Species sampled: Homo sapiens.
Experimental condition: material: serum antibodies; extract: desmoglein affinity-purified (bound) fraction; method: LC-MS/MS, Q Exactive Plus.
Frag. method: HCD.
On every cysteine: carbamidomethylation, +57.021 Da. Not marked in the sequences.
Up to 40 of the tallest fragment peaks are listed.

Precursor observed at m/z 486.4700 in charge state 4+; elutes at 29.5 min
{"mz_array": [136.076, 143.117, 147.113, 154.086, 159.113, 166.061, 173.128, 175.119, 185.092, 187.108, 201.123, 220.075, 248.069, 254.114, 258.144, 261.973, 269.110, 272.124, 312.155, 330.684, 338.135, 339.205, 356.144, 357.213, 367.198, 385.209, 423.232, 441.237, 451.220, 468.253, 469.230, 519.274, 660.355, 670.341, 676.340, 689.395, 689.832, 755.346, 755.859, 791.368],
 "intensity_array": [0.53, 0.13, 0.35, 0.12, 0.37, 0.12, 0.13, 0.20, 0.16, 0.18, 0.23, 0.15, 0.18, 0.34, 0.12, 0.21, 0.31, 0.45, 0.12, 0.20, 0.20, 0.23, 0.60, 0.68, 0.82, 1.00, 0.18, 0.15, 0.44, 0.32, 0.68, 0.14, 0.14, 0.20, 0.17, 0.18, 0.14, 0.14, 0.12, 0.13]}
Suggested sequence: SCSVMHEALHN[Deamidated]HYTQK
ID confidence: likely, 80%
Alternative assignments: SCSVMHEALHNHYTQ[Deamidated]K (unlikely, 5%)
Observed mass: 1941.851 Da
Peaks accounted for for the leading candidate:
147.11	y1
676.34	y5
791.37	y6
689.83	y11^2
755.35	y12^2
248.07	b2
258.14	y2-NH3
220.08	a2
136.08	immonium Y